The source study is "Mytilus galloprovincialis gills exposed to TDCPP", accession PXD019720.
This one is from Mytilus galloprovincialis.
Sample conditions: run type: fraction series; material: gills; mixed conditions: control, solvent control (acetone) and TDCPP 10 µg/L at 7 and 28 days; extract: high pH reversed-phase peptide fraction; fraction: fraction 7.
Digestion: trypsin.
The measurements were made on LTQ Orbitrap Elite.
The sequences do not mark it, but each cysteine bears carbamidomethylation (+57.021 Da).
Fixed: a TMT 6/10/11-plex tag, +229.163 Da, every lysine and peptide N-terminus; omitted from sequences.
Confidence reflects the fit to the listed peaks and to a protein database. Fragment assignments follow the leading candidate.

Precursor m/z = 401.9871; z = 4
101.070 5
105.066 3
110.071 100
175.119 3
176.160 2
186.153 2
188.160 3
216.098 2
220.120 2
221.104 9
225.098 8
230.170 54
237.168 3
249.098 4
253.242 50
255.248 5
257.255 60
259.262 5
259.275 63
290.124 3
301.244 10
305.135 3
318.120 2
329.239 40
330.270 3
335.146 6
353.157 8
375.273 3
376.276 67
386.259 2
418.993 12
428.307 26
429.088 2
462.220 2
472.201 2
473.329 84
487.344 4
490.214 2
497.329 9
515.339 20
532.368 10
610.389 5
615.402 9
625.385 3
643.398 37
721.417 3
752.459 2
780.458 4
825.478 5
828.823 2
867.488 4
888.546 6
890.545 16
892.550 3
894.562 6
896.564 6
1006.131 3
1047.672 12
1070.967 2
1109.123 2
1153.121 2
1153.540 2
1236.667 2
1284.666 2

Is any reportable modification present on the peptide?
The answer is no.

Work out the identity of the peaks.
y1 +K at 376.276, y2 +P at 473.329, y2 2+ at 237.168, y3 +H at 610.389, y5 +SQ at 825.478, b1 +V at 329.239, b2 +V at 428.307, b3 +S at 515.339, b4 +Q at 643.398, b5 +H at 780.458, b6 +S at 867.488, y4-NH3 at 721.417, b3-H2O at 497.329, b4-H2O at 625.385, a1 at 301.244, a3 at 487.344, a4 at 615.402, a5 at 752.459, internal SQ at 216.098, internal HS at 225.098, internal SQH-H2O at 335.146, internal SQH at 353.157, internal HSQH at 490.214, Imm-Q at 101.070, Imm-H at 110.071, cleaved tag at 230.170

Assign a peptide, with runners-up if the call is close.
VVSQHSQHPK
Assignment confidence: 0.99